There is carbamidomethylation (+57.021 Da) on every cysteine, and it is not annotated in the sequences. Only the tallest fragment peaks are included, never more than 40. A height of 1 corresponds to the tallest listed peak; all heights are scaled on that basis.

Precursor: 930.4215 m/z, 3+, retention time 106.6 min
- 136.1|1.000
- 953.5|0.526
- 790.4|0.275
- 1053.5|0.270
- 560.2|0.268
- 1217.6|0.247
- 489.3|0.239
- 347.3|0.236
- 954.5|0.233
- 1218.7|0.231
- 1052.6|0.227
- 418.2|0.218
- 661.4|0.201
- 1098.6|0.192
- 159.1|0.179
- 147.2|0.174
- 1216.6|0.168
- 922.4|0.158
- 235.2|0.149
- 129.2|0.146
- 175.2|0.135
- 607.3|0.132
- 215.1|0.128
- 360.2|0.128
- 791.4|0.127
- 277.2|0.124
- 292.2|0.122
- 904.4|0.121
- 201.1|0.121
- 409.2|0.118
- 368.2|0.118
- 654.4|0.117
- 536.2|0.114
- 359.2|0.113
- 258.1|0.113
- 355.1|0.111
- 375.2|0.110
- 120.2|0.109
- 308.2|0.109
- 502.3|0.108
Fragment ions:
120.2	imm F
129.2	y1-H2O+
136.1	imm Y
147.2	y1+
258.1	y2-H2O+
292.2	b3+
347.3	y3+
418.2	y4+
489.3	y5+
560.2	y6+
661.4	y7+
790.4	y8+
791.4	y8+ isotope
904.4	b9-H2O+
922.4	b9+
953.5	y9+
954.5	y9+ isotope
1052.6	y10+
1053.5	b10+
1216.6	b11+
Putative peptide: SGFEETAEAMYLTSGYVYETAAAAEK (99%)
Formula: C123H181N27O45S | Precursor error: +0.0 ppm | Intensity explained: 64% | Cleavages seen: 13 of 25 | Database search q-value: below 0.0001 | Source protein: O-succinylhomoserine sulfhydrylase (metZ, I7FEA6) | Taxon: Mycolicibacterium smegmatis | Precursor neutral mass: 2788.243 Da | Residues whose order the peaks leave open: S1-F3, E4-A9, L12-Y16, A24-E25

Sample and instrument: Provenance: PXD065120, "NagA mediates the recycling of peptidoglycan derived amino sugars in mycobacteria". The sample was taken from Mycolicibacterium smegmatis. Conditions of this sample: material: whole cells; medium: Middlebrook 7H9; time: mid-exponential phase (OD600 0.8); genotype: nagA deletion mutant. The peptides come from proteins digested with trypsin. For these measurements the instrument was Orbitrap Fusion. Low-resolution MS/MS; allow 0.5 m/z on fragment masses.